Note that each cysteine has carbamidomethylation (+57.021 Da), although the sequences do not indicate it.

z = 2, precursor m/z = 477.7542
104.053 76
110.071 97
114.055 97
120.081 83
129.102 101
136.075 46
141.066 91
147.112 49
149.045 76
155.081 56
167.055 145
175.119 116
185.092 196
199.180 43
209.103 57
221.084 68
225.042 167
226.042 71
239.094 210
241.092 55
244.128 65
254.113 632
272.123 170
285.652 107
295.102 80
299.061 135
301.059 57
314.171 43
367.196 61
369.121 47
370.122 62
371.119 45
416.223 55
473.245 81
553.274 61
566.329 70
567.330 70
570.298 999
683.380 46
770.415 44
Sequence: (+42.01)-AASLPGPGSR (confidence 0.99)
Monoisotopic mass: 953.4930 Da; Error: +0.8 ppm; Intensity explained: 58%; Taxon: Homo sapiens; Measured neutral mass: 953.494 Da; Order not shown by the fragments: P7-S9
Annotation: 175.12 is y1, 416.22 is y4, 473.25 is y5, 570.30 is y6, 285.65 is y6²⁺, 683.38 is y7, 770.42 is y8, 114.06 is b1, 185.09 is b2, 272.12 is b3, 553.27 is y6-NH3, 254.11 is b3-H2O, 367.20 is b4-H2O, 244.13 is a3, 155.08 is internal PG

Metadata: Sample origin: Homo sapiens. Recorded for this sample: run type: fraction series; strain: MHCC97H; material: cells; health: hepatocellular carcinoma; method: Q Exactive, data-dependent LC-MS/MS. The fragments were produced by HCD.